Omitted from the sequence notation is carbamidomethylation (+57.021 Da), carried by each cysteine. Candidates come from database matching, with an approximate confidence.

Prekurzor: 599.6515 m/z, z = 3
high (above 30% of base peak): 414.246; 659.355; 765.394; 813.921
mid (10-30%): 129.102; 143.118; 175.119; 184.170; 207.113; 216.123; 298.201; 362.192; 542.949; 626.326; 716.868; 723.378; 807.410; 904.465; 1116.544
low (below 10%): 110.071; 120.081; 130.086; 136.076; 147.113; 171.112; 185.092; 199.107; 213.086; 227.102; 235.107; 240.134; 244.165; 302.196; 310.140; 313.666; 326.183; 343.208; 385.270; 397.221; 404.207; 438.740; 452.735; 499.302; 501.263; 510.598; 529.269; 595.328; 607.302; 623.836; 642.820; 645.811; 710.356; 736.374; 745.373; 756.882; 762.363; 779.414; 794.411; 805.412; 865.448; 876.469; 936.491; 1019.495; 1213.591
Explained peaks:
175.119 y1
343.208 y3
414.246 y4
529.269 y5
626.326 y6
313.666 y6^2+
723.378 y7
362.192 y7^2+
794.411 y8
865.448 y9
936.491 y10
595.328 y12^2+
623.836 y13^2+
659.355 y14^2+
716.868 y15^2+
765.394 y16^2+
510.598 y16^3+
813.921 y17^2+
542.949 y17^3+
171.112 b2
326.183 y3-NH3
397.221 y4-NH3
756.882 y16-NH3^2+
805.412 y17-NH3^2+
143.118 a2
185.092 int PD-CO
213.086 int PD
240.134 int AAP
310.140 int PPD
Call: GLPPDAGPRAAAPPDAPAR, secure, 99%
Modifications: none
Precursor neutral mass: 1795.933 Da

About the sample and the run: The sample: run type: standard. The fragments were produced by HCD. The peptides are synthetic standards.